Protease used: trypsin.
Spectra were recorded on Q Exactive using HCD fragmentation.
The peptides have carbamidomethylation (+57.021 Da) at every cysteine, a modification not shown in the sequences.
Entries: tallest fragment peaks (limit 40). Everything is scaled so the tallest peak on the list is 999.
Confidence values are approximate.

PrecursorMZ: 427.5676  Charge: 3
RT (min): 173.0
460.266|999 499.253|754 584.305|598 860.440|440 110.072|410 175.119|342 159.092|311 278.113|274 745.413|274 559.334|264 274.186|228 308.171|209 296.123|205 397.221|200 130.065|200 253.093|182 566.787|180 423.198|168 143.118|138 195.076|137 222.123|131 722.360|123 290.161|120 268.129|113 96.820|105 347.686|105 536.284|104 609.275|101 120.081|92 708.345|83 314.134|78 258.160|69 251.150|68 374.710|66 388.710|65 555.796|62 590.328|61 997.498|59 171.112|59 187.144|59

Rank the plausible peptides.
IGLHDWVWVR (confident, 99%)

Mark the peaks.
110.072 imm. H
143.118 a2
159.092 imm. W
171.112 b2
175.119 y1
222.123 y3-17(2+)
251.150 int(LH)
253.093 int(HD)
274.186 y2
308.171 int(GLH)
423.198 int(GLHD)
460.266 y3
499.253 y7(2+)
536.284 b5
555.796 y8(2+)
559.334 y4
584.305 y9(2+)
722.360 b6
745.413 y5
860.440 y6
997.498 y7